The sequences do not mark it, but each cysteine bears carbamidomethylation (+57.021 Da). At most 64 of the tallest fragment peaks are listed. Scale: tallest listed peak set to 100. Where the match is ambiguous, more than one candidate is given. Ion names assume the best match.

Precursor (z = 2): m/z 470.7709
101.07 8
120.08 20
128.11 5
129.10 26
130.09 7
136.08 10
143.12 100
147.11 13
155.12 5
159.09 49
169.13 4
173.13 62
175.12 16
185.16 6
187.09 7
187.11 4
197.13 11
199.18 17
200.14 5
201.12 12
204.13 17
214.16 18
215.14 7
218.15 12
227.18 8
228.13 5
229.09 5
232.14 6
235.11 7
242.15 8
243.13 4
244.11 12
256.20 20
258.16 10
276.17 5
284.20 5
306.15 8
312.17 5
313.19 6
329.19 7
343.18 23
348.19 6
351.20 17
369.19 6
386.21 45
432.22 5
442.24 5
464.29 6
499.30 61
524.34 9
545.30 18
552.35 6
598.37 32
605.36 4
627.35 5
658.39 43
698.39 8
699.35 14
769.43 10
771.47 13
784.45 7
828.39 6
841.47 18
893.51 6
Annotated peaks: 175.12 [y1 +R], 232.14 [y2 +G], 329.19 [y3 +P], 386.21 [y4 +G], 499.30 [y5 +L], 598.37 [y6 +V], 784.45 [y7 +W], 841.47 [y8 +G], 343.18 [b3 +VGW], 442.24 [b4 +V], 312.17 [y3-NH3], 369.19 [y4-NH3], 129.10 [a2], 159.09 [W immonium]
Ranking:
* VGWVLGPGR | 0.99
Mods: none; Formula: C44H69N13O10; Theoretical neutral mass: 939.5290 Da; Mass error: -1.9 ppm; Cleavages seen: 8 of 8; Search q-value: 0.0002; Protein match: Kynurenine--oxoglutarate transaminase 1 (KYAT1, A0A3Q2H247); Protein positions: 358-366; Species: Equus caballus; Neutral mass: 939.527 Da

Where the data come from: This sample is of Equus caballus origin. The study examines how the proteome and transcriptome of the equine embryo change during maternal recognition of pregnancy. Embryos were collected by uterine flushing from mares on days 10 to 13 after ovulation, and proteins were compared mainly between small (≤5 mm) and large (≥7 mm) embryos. Experimental condition: material: embryo (conceptus). The digesting enzyme was trypsin. The fragmentation method was HCD, and the measurements were made on Q Exactive HF.